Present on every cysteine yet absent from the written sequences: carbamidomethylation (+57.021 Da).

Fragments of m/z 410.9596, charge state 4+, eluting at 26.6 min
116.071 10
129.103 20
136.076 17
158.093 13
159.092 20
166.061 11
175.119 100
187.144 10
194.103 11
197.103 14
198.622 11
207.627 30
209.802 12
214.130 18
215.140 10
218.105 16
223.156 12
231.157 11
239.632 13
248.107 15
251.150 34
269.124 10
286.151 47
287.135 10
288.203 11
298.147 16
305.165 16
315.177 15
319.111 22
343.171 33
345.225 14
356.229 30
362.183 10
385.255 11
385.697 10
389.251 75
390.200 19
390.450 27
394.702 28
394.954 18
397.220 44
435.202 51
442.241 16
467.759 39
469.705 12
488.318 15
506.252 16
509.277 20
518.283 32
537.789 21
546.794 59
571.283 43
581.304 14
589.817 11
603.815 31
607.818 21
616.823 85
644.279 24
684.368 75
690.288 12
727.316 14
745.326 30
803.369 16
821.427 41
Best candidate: GREVELHLTGNMER - 99%
Modified residues: none
Monoisotopic mass: 1639.8100 Da
Error: -0.5 ppm
Intensity explained: 50%
Observed mass: 1639.809 Da
Assignments: 175.119 (y1); 684.368 (b6); 546.794 (b10^2); 435.202 (y3); 286.151 (y2-18); 571.283 (b5); 821.427 (b7); 467.759 (b8^2); 251.150 (int LH); 343.171 (b3); 518.283 (b9^2); 603.815 (b11^2); 537.789 (b10-18^2); 509.277 (b9-18^2); 214.130 (b2); 442.241 (b4); 803.369 (y7-17); 218.105 (y3^2); 315.177 (a3); 197.103 (b2-17); 158.093 (y1-17); 690.288 (y6-17); 223.156 (int LH-28); 187.144 (int LT-28); 215.140 (int LT); 287.135 (y2-17)

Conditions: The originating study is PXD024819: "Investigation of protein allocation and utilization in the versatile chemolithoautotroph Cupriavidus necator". Sample species: Cupriavidus necator H16. Recorded for this sample: strain: H16 (DSM 428); genome: GCA_000009285.2; material: whole cells; setting: chemostat steady state; medium: minimal medium, ammonium limitation (fructose carbon source); dilution rate: 0.20 per hour. Cleaved with trypsin. Instrument used: Q Exactive HF. Fragmentation used: HCD.